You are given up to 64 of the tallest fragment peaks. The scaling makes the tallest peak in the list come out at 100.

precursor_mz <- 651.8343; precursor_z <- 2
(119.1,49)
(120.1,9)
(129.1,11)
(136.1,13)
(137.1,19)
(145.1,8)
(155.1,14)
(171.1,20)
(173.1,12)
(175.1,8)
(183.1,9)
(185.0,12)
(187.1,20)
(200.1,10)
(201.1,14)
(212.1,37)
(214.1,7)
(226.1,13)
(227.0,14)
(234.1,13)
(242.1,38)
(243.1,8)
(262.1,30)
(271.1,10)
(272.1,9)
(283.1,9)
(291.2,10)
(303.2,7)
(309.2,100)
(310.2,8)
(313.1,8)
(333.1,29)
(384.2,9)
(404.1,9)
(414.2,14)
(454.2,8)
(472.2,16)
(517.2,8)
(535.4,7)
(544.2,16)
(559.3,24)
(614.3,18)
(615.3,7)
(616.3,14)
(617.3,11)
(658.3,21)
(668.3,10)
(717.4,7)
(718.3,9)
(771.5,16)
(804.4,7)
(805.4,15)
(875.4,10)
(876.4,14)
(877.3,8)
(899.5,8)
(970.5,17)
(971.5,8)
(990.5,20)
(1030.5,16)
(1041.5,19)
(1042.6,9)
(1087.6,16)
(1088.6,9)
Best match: TC(cam)AAQLVSYPGK(+8)
Confidence: very high
Molecular formula: C50[13C]6H91N13[15N]2O18S
Calculated mass: 1301.6529 Da
Share of listed intensity explained: 43%
Backbone bonds with an ion: 10 of 11
Source protein: Nuclear cap-binding protein subunit 1 (NCBP1, Q09161)
Protein positions: 331-342
Species: Homo sapiens
Order not fixed by the main ion series: T1-C2
Annotated peaks: imm. Y = 136.1; y(1)-H2O = 137.1; y(1) = 155.1; y(2) = 212.1; a(2) = 234.1; b(2) = 262.1; y(3)-H2O = 291.2; y(3) = 309.2; b(3) = 333.1; b(4) = 404.1; y(4)-H2O = 454.2; y(4) = 472.2; y(5) = 559.3; y(6) = 658.3; y(7) = 771.5; y(8) = 899.5; y(9) = 970.5; y(9) 13C = 971.5; y(10) = 1041.5; y(10) 13C = 1042.6

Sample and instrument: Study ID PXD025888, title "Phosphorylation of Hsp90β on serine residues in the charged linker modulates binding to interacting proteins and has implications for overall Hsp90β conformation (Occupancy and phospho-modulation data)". In terms of species, the sample is from Homo sapiens. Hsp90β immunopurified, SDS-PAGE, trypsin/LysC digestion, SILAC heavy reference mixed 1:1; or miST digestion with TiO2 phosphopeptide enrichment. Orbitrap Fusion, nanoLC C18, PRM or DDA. Mass spectrometer: Orbitrap Fusion. Fragment masses are of low resolution, good to about 0.5 m/z.